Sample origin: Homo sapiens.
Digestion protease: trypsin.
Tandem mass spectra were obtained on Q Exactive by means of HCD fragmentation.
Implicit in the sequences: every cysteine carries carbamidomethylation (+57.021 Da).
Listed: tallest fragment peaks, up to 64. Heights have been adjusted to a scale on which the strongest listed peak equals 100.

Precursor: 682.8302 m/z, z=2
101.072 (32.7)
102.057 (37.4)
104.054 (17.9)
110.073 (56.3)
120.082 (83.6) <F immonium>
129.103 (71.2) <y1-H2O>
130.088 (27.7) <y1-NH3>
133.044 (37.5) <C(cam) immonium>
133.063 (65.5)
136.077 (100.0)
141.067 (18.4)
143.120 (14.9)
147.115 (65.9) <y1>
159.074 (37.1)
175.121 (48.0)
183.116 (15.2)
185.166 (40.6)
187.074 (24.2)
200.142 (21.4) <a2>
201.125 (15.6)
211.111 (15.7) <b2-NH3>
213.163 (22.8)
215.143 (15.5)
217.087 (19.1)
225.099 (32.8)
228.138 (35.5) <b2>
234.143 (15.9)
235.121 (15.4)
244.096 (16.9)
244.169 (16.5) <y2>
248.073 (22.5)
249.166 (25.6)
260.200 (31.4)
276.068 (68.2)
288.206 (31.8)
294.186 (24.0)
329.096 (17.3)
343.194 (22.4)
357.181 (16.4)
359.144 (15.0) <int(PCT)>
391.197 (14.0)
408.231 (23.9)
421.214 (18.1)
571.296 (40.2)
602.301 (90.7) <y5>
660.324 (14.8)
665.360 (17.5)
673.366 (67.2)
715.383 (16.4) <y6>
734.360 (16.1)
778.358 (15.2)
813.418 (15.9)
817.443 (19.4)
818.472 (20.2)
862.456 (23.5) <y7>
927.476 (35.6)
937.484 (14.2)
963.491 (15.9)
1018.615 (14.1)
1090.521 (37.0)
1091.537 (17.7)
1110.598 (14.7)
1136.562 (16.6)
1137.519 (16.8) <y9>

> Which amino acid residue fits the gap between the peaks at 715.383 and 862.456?
Gap of 147.073 observed, consistent with residue mass 147.068 for phenylalanine (F).

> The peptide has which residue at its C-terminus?
Lysine, i.e. K.

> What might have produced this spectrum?
LNDCFIPCTPK
Confidence: 99%